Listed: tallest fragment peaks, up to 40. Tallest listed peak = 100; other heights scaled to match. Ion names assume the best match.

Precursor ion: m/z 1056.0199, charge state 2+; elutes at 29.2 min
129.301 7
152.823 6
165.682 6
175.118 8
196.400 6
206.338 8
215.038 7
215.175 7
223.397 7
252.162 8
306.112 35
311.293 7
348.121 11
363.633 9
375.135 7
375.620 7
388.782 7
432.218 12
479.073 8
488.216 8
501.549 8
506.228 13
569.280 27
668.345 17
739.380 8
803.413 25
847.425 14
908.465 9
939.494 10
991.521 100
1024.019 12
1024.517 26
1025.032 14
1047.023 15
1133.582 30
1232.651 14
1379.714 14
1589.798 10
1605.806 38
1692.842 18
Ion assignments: b3 = 306.112, y4 = 432.218, b5-H2O = 488.216, b5 = 506.228, y5 = 569.280, y6 = 668.345, y7 = 739.380, y15²⁺ = 803.413, y9 = 939.494, prec-CH4SO²⁺ = 1024.019, prec-CH4SO²⁺ 13C = 1024.517, prec-H2O²⁺ = 1047.023, y11 = 1133.582, y12 = 1232.651, y13 = 1379.714, y15 = 1605.806, y16 = 1692.842
Top hit: ASM(+15.99)ISPEFVGHTVAVHNGNK
Confidence: very high
Elemental formula: C91H143N27O29S
Error: -0.6 ppm
Organism: Prevotella intermedia
Precursor neutral mass: 2110.025 Da
Residues the ladder does not order: A1-M3, P6-E7, G10-H11, T12-V13, N17-K20

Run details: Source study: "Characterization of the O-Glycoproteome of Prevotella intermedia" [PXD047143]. Organism: Prevotella intermedia ATCC 25611 = DSM 20706. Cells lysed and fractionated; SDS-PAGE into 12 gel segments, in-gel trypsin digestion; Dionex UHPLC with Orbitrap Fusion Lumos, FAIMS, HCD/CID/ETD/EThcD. Sample details: strain: ATCC 25611. Digest: trypsin. Data were collected on Orbitrap Fusion Lumos.